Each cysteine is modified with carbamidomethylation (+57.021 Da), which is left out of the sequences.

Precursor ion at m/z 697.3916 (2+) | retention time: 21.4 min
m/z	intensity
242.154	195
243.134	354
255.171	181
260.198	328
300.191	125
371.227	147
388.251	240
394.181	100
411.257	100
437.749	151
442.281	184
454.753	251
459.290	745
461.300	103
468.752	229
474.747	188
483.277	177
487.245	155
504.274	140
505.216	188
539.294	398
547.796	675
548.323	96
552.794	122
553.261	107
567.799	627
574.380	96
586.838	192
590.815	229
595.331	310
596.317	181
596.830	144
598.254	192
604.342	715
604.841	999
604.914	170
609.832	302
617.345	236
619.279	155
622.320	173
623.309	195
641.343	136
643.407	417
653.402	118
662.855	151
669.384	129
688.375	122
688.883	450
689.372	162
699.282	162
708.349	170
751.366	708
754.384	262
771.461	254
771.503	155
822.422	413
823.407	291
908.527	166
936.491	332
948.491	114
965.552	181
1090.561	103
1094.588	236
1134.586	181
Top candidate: SVLEGHQAIAQIK
Reliability: 99%
Competing matches: nothing close
Modifications: none | Mass error: -2.8 ppm | Share of listed intensity explained: 58% | Bonds covered: 10 of 12 | Residues whose order the peaks leave open: S1-V2, I12-K13
Fragment assignments: internal LE at 243.134, y2 at 260.198, b3 at 300.191, y3-17 at 371.227, y3 at 388.251, internal GHQA at 394.181, y4 at 459.290, y9^2 at 483.277, y10-17^2 at 539.294, y10^2 at 547.796, b11^2 at 567.799, y11-18^2 at 595.331, y11^2 at 604.342, y11^2 isotope at 604.841, b6 at 623.309, y6 at 643.407, p-18^2 at 688.375, p-17^2 at 688.883, b7 at 751.366, y7 at 771.461, b8 at 822.422, y8 at 908.527, y9 at 965.552, y10 at 1094.588, b11 at 1134.586

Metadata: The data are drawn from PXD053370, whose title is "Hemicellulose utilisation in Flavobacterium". organism=Flavobacterium sp. F52. Conditions of this sample: strain: DSM2064 (UW101); material: whole cells; medium: minimal A medium with xyloglucan. Protease: trypsin. The mass spectrometer was Orbitrap Fusion.